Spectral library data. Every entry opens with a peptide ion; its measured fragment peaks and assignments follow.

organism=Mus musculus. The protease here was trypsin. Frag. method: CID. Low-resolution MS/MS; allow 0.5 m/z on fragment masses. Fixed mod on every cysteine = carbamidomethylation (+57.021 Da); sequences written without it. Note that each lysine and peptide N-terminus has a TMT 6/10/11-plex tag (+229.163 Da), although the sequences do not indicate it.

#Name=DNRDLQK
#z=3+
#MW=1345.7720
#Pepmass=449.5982
(501.8,999) y6^2
(345.1,413) b1
(596.5,356)
(595.0,278)
(495.3,188)
(365.7,173) b4^2
(443.8,128) precursor-H2O^3
(376.2,92) y1
(617.2,84) y3
(504.2,73) y2
(230.1,71)
(713.1,65)
(493.3,63)
(317.2,63) a1
(487.0,51)
(559.3,46)
(486.2,43)
(346.1,41)
(308.2,36) b3^2
(714.1,30)
(357.3,28)
(587.9,27)
(732.2,21) y4
(417.3,20)
(610.5,19)
(273.1,18)
(586.2,17)
(435.6,17)
(344.1,16)
(618.3,16) y3 iso1
(422.3,16)
(294.2,16)
(505.2,16) y2 iso1
(627.1,15)
(377.1,15) y1 iso1
(587.0,14)
(444.7,13)
(459.1,13)
(550.2,12)
(414.2,11)
(476.0,11)
(348.6,11)
(231.1,10)
(434.3,10)
(280.3,10)
(243.5,10)
(438.0,10)
(550.9,10)
$$$$
Confidence in the match: 99%

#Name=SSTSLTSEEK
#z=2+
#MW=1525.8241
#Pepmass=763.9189
(754.7,999) precursor-H2O^2
(1022.4,539) y7
(505.3,452) y2 or b3
(732.0,375)
(741.8,370)
(822.1,356) y5
(1369.5,323)
(1372.6,322)
(705.2,307) b5
(1151.3,284) b9
(376.2,282) y1 or a2
(721.2,268) y4
(1371.4,233)
(806.3,225) b6
(1210.5,203) y9
(745.8,196)
(1123.5,194) y8
(592.1,187) b4
(1297.5,184)
(1368.4,175)
(1370.4,136)
(685.1,126)
(935.3,125) y6
(748.7,124)
(687.1,109) b5-H2O
(317.1,96) b1
(634.1,96) y3
(230.2,91)
(1169.3,81)
(404.2,71) b2
(823.2,71) y5 iso1
(893.3,71) b7
(677.2,69) a5
(1004.2,68)
(686.2,61)
(739.7,60)
(1152.5,49) b9 iso1
(875.2,40) b7-H2O
(477.1,39) a3
(730.7,37)
(706.4,36) b5 iso1
(709.8,34)
(994.1,33)
(461.2,32)
(487.1,32)
(289.1,31) a1
(1355.2,30)
(804.1,29) y5-H2O
(1354.3,28)
(1023.9,27)
(1351.4,27)
(564.1,27) a4
(377.1,26)
(936.3,25) y6 iso1
(722.3,24) y4 iso1
(574.1,24) b4-H2O
(723.2,23)
(1192.5,23) y9-H2O
(1353.4,23)
(720.2,21)
(504.4,21)
(1298.7,20)
(1352.4,20)
(593.1,20) b4 iso1
(749.4,18)
(848.1,17)
(700.1,17)
(740.8,17)
(616.2,17)
(1133.4,17)
(1105.3,16)
(678.2,16)
(1170.4,16)
(734.0,15)
(1350.4,15)
(778.1,15)
(824.2,15)
(635.1,14) y3 iso1
(707.2,14)
(788.2,14)
(724.0,14)
(675.2,14)
(702.8,13)
(717.4,13)
(562.1,13)
(231.2,13)
(755.9,12)
(736.4,12)
(655.8,12)
(728.7,12)
(1209.8,11)
(679.1,11)
(662.9,11)
(422.1,11)
(386.1,11)
(865.1,11)
(666.8,11)
(1005.2,11)
(860.7,11)
(487.7,11)
$$$$
Confidence in the match: 99%

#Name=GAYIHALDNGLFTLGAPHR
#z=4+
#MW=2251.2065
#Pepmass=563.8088
(537.2,999) y5
(529.1,944)
(677.9,919) b11^2
(751.6,765) b12^2
(802.1,692) b13^2
(792.9,684) b13-H2O^2
(535.1,661) y10^2
(591.7,429) y11^2
(409.2,391) y3
(621.5,386) b10^2
(555.0,321)
(538.2,313) y5 iso1
(546.3,295)
(542.7,256)
(549.9,247)
(793.7,242)
(559.4,230) precursor-H2O^4
(450.0,228)
(376.3,190) y7^2
(548.8,189)
(557.3,184)
(650.1,179)
(679.0,142)
(480.2,136) y4
(693.5,125)
(523.4,123)
(545.2,118)
(507.6,117)
(558.2,114)
(553.4,110)
(452.3,108)
(637.4,108)
(422.0,108) b6^2
(551.1,107)
(684.1,107)
(547.2,103)
(551.9,101)
(543.7,99)
(886.9,97) b15^2
(506.9,90)
(525.7,85)
(501.2,85)
(410.2,82) y3 iso1
(326.0,79)
(609.9,78)
(539.1,77)
(520.2,77)
(651.4,74)
(609.2,74)
(566.9,73)
(706.0,69)
(718.8,69)
(536.4,66)
(634.2,65) b4
(231.1,62)
(741.5,62)
(386.2,61)
(519.5,60)
(616.3,59) b4-H2O
(573.0,58)
(540.6,58)
(521.1,54)
(742.3,53)
(677.1,52)
(585.5,51)
(432.2,51)
(494.9,49)
(737.5,48)
(698.8,48)
(768.6,48)
(577.9,45)
(524.7,43)
(269.2,43)
(440.9,41)
(700.0,41)
(501.9,40)
(515.2,39)
(522.3,39)
(663.5,38)
(587.6,38)
(753.4,38) b5-H2O
(510.2,37)
(731.4,37)
(615.1,36)
(570.3,36)
(531.2,35)
(527.7,35)
(681.7,35)
(516.0,34)
(704.2,34)
(457.0,34)
(620.6,33)
(627.9,32)
(532.8,32)
(780.3,32)
(858.7,31)
(490.4,31)
(842.0,31)
(478.0,31)
(722.2,31)
$$$$
Confidence in the match: 99%

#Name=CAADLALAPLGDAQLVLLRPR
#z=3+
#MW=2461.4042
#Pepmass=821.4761
(533.6,999) y9^2
(909.1,885)
(804.5,797)
(1154.9,330)
(647.2,322) b4
(787.1,257)
(1016.4,255)
(791.6,245)
(801.2,244)
(1153.9,215)
(760.4,212) b5 or y14^2
(1037.4,212) y20^2
(1096.8,209)
(1015.3,204) b8
(816.2,200)
(724.6,167) y13^2
(1398.5,151)
(648.2,149) b4 iso1
(831.2,144) b6
(944.3,139) b7
(1117.6,133)
(796.0,130)
(856.1,118)
(832.3,115)
(813.3,113) b6-H2O
(725.5,112)
(807.0,111)
(852.3,111) y16^2
(1145.1,105) b20^2
(769.4,105)
(1001.9,101) y19^2
(1017.4,100)
(945.2,100) b7 iso1
(416.3,95) b6^2
(809.9,91)
(716.4,90)
(795.2,87)
(761.3,78)
(779.8,75)
(805.6,74)
(765.8,73)
(1038.3,71)
(1153.1,71)
(803.6,67)
(966.1,67) y18^2
(1399.5,67)
(808.1,66)
(390.2,65) b1
(637.2,65)
(784.1,64)
(962.7,63)
(985.4,61)
(461.2,61) b2
(966.9,61)
(472.8,60)
(984.7,60)
(1431.7,59)
(1156.0,57)
(658.4,55)
(855.2,55)
(833.4,55)
(899.6,54)
(659.1,54)
(427.3,52)
(911.0,52)
(656.3,51)
(1118.5,51)
(849.3,51)
(784.7,50)
(1048.2,50)
(1221.7,49)
(532.1,49) b3
(786.1,49)
(649.6,48)
(799.4,47)
(376.3,47)
(947.0,46)
(1397.6,46) b12
(591.0,46) y10^2
(607.0,45)
(737.3,44)
(794.3,43)
(853.3,43)
(788.2,43)
(680.3,42)
(812.5,42)
(736.4,42)
(638.2,41)
(1066.3,41)
(753.2,41)
(765.1,41)
(582.1,40)
(718.9,40)
(797.0,40)
(704.1,39)
(505.5,39)
(802.5,39)
(644.6,38)
(809.1,38)
(751.0,38)
$$$$
Confidence in the match: 99%

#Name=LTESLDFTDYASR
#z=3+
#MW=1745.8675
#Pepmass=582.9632
(576.9,999) precursor-H2O^3
(568.8,400) b8^2
(518.2,357) b7^2
(570.8,345)
(566.3,327)
(712.2,275) y6
(611.1,260) y5
(743.1,257) b11^2
(574.5,186)
(888.2,174) b6
(573.6,148)
(496.1,126) y4
(530.1,118)
(707.8,109) b10^2
(786.7,103) b12^2
(333.1,99) y3
(430.1,96) y7^2
(565.0,95)
(487.4,94) y8^2
(559.6,93)
(376.2,91)
(453.0,88)
(645.8,87)
(444.7,85) b6^2
(562.4,85)
(603.4,85)
(262.0,82) y2
(660.3,80) b4
(716.2,75)
(547.1,69)
(617.5,66)
(552.7,62)
(758.3,61)
(773.3,61) b5
(612.1,60) y5 iso1
(567.7,58)
(714.1,56)
(610.1,56)
(620.0,52)
(387.1,50)
(536.9,50)
(378.1,49)
(478.6,49)
(555.0,47)
(575.4,46)
(859.2,46) y7
(618.5,45)
(649.1,45)
(356.6,44)
(626.1,44)
(630.4,43)
(713.1,42) y6 iso1
(590.2,39)
(698.5,39)
(974.2,38) y8
(414.0,37)
(1033.2,36)
(489.1,34)
(560.4,34)
(681.3,34)
(378.9,32)
(652.2,32) y11^2
(548.3,31)
(621.1,31)
(545.9,31)
(572.4,30)
(744.2,29)
(545.1,29)
(491.1,28)
(889.3,28) b6 iso1
(530.9,28)
(701.1,28)
(651.0,28)
(420.9,27)
(535.0,27)
(725.0,26)
(507.9,26)
(644.7,26)
(905.5,26)
(1251.4,25) b9
(715.0,25)
(504.2,25)
(544.2,24)
(621.9,24)
(358.8,24)
(790.3,24)
(563.8,24)
(523.1,24)
(628.9,23)
(612.9,23)
(692.4,23)
(350.1,23)
(811.3,23)
(632.7,23)
(558.0,22)
(640.5,22)
(479.3,22)
(459.5,22)
(497.2,21) y4 iso1
(371.2,21)
$$$$
Confidence in the match: 99%

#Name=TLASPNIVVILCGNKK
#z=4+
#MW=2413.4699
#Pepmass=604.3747
(532.9,999) y5^2
(680.5,957)
(676.0,909) b11^2
(563.0,842) b9^2
(589.5,757) y6^2
(619.5,710) b10^2
(695.5,618) y8^2
(646.0,617) y7^2
(513.4,597) b8^2
(376.2,576) y1
(452.9,567) y4^2
(463.9,514) y8^3 or b7^2
(745.1,297) y9^2
(756.1,190) b12^2
(595.6,181)
(524.5,179)
(833.1,172)
(424.5,150) y3^2
(489.2,131)
(573.1,104) y11^3
(583.2,97)
(497.1,96) y9^3
(720.1,92)
(431.1,82)
(637.5,79)
(636.2,76)
(707.2,73)
(586.4,69)
(813.3,60)
(738.9,59)
(655.1,58)
(926.3,54)
(377.2,51) y1 iso1
(679.8,49)
(367.2,49)
(580.6,47)
(449.9,46)
(444.2,45) b2
(502.0,45)
(491.3,45)
(598.7,45)
(515.2,41)
(581.2,37)
(484.1,36)
(591.4,36)
(710.7,34)
(534.4,34)
(569.4,34)
(1025.4,33)
(1124.4,33)
(784.5,33)
(555.1,33)
(505.0,32)
(687.5,31)
(568.4,31)
(575.9,30)
(681.5,28)
(927.3,27)
(686.9,26)
(577.6,26)
(597.0,25)
(587.2,25)
(675.2,24)
(583.9,24)
(454.1,24)
(584.5,23)
(674.6,23)
(553.9,23)
(574.1,22)
(407.4,22)
(393.3,21)
(736.3,21)
(582.2,20)
(560.8,20)
(387.2,19)
(458.4,19)
(445.0,19)
(618.5,18)
(561.9,18)
(814.5,18)
(588.3,17)
(721.6,17)
(686.1,17)
(845.3,17)
(547.2,16)
(684.6,16)
(710.0,15)
(531.7,15)
(666.9,15)
(682.8,14)
(516.1,14)
(455.3,14)
(661.1,14)
(708.3,14)
(648.2,13)
(452.0,13)
(523.0,13)
(718.7,13)
(698.9,13)
(651.9,12)
$$$$
Confidence in the match: 99%